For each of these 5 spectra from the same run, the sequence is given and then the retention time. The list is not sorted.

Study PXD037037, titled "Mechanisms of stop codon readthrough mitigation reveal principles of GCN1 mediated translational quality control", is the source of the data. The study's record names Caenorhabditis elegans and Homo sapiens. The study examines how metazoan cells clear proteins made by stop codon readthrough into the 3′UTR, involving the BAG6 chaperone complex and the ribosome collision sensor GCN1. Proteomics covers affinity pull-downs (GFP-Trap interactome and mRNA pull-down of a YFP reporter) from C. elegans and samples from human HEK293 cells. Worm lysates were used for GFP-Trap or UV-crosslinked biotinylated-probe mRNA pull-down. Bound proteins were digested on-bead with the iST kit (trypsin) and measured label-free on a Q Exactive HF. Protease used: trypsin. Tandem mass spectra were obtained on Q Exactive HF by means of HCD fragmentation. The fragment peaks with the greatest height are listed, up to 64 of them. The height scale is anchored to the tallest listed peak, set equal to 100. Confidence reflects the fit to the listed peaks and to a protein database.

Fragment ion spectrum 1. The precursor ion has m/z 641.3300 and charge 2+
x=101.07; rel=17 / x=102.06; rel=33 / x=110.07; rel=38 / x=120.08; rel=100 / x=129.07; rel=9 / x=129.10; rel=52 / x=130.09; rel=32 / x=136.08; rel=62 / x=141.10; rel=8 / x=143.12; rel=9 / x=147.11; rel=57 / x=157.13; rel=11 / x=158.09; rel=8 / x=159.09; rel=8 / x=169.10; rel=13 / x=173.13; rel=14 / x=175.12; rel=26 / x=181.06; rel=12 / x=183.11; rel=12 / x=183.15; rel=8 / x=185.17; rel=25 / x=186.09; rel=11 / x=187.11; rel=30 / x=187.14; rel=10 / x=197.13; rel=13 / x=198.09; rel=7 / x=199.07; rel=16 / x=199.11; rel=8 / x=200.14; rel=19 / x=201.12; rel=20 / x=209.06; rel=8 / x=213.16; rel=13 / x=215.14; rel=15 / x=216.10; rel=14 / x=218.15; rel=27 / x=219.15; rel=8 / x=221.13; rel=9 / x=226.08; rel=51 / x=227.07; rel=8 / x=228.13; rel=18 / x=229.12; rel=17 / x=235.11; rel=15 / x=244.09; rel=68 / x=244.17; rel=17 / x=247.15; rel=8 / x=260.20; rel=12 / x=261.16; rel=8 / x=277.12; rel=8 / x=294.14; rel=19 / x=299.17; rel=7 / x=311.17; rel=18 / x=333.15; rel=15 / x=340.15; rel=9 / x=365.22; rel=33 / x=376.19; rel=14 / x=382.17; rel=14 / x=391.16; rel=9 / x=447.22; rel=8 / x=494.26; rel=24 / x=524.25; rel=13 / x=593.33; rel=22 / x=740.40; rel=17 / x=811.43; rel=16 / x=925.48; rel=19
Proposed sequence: ENINAFVEFAK 0.99
Matched peaks:
ion	m/z
y1 +K	147.11
y2 +A	218.15
y3 +F	365.22
y4 +E	494.26
y5 +V	593.33
y6 +F	740.40
y7 +A	811.43
y8 +N	925.48
b2 +EN	244.09
y1-H2O	129.10
y1-NH3	130.09
y2-H2O	200.14
y2-NH3	201.12
b2-H2O	226.08
b2-NH3	227.07
b3-NH3	340.15
b5-H2O	524.25
a1	102.06
a2	216.10
int NA-CO	158.09
int NA	186.09
int FV-CO	219.15
int NI	228.13
int VE	229.12
int FV	247.15
int EF	277.12
int INA	299.17
int NAF	333.15
int FVE	376.19
int AFVE	447.22
F immonium	120.08
tR = 123.4 min

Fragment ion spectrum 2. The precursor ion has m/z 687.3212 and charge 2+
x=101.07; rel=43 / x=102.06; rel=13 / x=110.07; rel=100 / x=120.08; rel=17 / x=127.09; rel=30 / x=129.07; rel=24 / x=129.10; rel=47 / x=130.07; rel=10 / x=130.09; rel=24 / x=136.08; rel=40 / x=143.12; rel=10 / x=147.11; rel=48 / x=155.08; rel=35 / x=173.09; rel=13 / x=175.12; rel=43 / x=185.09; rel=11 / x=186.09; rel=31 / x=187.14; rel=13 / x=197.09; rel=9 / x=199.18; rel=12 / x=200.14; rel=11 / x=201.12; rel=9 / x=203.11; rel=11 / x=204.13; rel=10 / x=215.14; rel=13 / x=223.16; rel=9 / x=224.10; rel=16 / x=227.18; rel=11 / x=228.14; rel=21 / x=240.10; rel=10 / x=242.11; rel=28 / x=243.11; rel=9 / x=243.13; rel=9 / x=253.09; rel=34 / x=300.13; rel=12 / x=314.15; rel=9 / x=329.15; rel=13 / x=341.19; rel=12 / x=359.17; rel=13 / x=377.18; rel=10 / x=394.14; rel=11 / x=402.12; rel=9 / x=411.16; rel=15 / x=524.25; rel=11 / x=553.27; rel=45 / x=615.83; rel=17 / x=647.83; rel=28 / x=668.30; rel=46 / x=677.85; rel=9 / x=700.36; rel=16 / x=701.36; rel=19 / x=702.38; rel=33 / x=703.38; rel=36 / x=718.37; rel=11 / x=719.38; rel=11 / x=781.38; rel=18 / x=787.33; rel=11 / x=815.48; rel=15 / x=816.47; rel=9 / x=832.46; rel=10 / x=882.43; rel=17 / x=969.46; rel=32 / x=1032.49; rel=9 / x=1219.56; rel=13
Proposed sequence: GPSYSTIN[Deamidated]GYTGR 0.99
Matched peaks:
ion	m/z
y1 +R	175.12
y5	553.27
y6 +N[Deamidated]	668.30
y7 +I	781.38
y8 +T	882.43
y9 +S	969.46
y11 +SY	1219.56
b2 +GP	155.08
b3 +S	242.11
b3-H2O	224.10
a2	127.09
Y immonium	136.08
tR = 61.9 min

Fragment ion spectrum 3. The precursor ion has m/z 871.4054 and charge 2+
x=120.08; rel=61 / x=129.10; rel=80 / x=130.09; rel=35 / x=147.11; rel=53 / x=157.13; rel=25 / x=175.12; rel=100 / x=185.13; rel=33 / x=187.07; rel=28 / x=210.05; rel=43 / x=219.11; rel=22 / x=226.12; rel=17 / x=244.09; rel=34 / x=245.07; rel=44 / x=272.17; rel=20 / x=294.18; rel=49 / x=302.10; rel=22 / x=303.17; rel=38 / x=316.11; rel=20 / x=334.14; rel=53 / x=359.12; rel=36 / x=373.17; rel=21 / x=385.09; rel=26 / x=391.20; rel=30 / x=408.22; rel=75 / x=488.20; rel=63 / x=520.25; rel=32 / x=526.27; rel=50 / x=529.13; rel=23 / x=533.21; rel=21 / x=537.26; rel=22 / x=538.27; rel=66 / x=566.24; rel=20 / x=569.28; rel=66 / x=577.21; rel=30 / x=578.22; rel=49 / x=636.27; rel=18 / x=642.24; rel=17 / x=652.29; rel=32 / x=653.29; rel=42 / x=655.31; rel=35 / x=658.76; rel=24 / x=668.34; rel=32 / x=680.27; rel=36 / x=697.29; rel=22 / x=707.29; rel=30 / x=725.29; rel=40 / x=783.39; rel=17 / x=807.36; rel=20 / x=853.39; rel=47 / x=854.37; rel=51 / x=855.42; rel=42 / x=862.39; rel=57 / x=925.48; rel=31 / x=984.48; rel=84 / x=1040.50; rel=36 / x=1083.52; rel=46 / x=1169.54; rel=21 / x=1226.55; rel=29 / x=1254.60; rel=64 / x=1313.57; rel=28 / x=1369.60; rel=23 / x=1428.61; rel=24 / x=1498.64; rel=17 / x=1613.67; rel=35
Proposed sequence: LAEDSGEDGSIVHEQR 0.99
Matched peaks:
ion	m/z
y1 +R	175.12
y2 +Q	303.17
y4 +HE	569.28
y5 +V	668.34
y8 +GSI	925.48
y9 +D	1040.50
y10 +E	1169.54
y11 +G	1226.55
y13 +DS	1428.61
b2 +LA	185.13
a2	157.13
p-H2O²⁺	862.39
int GED	302.10
int AED	316.11
int GEDG	359.12
Likely interfering peptide: KDEDGNVESIEHVDR, 2+, precursor 871.40. Ions: y4 526.27, y5 655.31, y7 855.42, y11 1254.60
tR = 44.3 min

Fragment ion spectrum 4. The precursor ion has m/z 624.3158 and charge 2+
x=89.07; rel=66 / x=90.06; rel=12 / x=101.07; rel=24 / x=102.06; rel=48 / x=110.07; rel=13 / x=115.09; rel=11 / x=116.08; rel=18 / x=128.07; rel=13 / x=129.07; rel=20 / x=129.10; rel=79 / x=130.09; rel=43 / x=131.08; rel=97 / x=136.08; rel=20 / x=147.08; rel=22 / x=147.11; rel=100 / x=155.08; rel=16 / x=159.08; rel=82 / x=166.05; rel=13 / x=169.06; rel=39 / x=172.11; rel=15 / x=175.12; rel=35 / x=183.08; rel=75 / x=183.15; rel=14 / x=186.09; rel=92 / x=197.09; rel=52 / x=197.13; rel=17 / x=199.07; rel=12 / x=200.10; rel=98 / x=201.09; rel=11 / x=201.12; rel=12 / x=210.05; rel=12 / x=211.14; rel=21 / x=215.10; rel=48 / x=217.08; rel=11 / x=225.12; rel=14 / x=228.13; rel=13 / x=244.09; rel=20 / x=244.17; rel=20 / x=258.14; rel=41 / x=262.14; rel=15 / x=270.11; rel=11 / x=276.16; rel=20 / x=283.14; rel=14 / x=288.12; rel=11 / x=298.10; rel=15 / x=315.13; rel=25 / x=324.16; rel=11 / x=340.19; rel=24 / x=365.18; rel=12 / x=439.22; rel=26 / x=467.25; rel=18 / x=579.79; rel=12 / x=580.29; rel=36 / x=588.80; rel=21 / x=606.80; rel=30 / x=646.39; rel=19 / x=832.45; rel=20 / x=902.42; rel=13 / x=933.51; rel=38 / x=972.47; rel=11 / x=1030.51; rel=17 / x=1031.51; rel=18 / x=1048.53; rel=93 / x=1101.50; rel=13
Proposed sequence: AQDTADRLTEK 0.99
Matched peaks:
ion	m/z
y1 +K	147.11
y2 +E	276.16
y5 +RLT	646.39
y7 +AD	832.45
y8 +T	933.51
y8²⁺	467.25
y9 +D	1048.53
y10²⁺ +Q	588.80
b2 +AQ	200.10
b3 +D	315.13
b9	972.47
y1-H2O	129.10
y1-NH3	130.09
y2-H2O	258.14
y9-H2O	1030.51
y9-NH3	1031.51
y10-H2O²⁺	579.79
y10-NH3²⁺	580.29
b2-NH3	183.08
b3-NH3	298.10
a2	172.11
int DTA-H2O	270.11
int DTA	288.12
Q immonium	101.07
E immonium	102.06
tR = 21.1 min

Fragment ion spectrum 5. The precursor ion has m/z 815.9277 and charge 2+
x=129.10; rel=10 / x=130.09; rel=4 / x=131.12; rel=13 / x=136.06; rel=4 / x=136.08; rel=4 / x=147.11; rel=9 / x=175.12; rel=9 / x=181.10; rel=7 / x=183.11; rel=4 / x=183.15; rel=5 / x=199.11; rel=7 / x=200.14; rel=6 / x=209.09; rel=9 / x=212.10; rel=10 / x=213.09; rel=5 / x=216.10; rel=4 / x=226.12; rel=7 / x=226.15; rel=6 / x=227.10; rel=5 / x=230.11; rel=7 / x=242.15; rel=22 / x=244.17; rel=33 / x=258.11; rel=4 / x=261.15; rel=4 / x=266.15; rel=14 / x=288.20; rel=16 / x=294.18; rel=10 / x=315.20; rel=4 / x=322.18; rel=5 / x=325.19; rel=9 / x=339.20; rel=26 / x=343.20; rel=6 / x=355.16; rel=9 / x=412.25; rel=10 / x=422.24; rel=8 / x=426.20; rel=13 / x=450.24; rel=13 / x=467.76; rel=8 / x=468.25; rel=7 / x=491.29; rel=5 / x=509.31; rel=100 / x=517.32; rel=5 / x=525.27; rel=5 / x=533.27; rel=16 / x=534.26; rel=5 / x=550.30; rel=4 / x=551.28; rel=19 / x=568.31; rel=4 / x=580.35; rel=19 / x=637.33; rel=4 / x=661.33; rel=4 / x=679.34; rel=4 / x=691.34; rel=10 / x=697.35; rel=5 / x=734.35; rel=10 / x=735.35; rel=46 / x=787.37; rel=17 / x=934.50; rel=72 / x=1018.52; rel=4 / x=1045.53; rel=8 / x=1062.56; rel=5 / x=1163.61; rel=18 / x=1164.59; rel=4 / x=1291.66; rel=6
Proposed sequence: EPLQTQPQEAPPAPK 0.99
Matched peaks:
ion	m/z
y1 +K	147.11
y2 +P	244.17
y3 +A	315.20
y4 +P	412.25
y5 +P	509.31
y6 +A	580.35
y9 +PQE	934.50
y9²⁺	467.76
y10 +Q	1062.56
y11 +T	1163.61
y12 +Q	1291.66
b2 +EP	227.10
b4 +LQ	468.25
b6 +TQ	697.35
y1-H2O	129.10
y1-NH3	130.09
y2-H2O	226.15
y10-NH3	1045.53
y12-H2O²⁺	637.33
b2-H2O	209.09
b3-H2O	322.18
b4-H2O	450.24
b5-H2O	551.28
b6-H2O	679.34
a2	199.11
int QT-H2O	212.10
int QP	226.12
int QT	230.11
int LQ	242.15
int QE	258.11
int APP	266.15
int LQT-H2O	325.19
int PLQ	339.20
int LQT	343.20
int PQE	355.16
int PQEA	426.20
int PLQTQ	568.31
tR = 60.5 min